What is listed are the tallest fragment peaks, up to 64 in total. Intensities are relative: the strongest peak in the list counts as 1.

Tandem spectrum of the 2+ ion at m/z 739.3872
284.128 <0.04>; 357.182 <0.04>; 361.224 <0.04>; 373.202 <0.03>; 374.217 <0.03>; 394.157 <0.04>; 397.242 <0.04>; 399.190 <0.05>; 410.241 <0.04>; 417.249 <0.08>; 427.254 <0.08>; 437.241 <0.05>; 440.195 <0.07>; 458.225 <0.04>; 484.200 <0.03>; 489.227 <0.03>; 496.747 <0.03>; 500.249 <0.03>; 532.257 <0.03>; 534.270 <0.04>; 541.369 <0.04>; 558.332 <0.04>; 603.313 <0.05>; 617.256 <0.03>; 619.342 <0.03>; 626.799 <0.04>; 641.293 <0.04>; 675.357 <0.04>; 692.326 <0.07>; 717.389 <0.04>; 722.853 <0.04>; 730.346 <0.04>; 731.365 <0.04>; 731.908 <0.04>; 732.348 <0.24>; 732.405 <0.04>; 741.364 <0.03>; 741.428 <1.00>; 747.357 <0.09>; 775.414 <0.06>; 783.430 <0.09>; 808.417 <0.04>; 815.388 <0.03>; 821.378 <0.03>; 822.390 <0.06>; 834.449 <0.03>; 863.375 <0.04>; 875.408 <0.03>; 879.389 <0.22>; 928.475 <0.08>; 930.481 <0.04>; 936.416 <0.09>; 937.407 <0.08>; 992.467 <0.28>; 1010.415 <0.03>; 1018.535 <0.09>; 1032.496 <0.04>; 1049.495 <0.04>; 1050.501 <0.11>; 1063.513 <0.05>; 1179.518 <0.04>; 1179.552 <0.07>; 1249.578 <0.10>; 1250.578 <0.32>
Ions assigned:
992.467,y8
732.348,y6
879.389,y7
928.475,y8-CH4SO
417.249,y3
440.195,y7²⁺
1063.513,y9
603.313,y5
397.242,b4-H2O
815.388,y7-CH4SO
532.257,y9²⁺
496.747,y8²⁺
Call: LLSTALM[Oxidation]EDAEIR
Match confidence: very strong
Could also be: none in contention
Molecular formula: C62H108N16O23S; Theoretical neutral mass: 1476.7494 Da; Precursor mass error: +7.1 ppm; Matched intensity: 24%; Bond coverage: 6 of 12; Precursor neutral mass: 1476.760 Da; Order not fixed by the main ion series: L1-T4, D9-A10, E11-R13

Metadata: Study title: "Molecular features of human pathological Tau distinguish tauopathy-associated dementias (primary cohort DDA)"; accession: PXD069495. Sample origin: Homo sapiens. Recorded for this sample: material: cerebral cortex; clinical group: chronic traumatic encephalopathy; extract: sarkosyl-insoluble fraction. Enzyme: trypsin. The measurements were made on timsTOF Pro.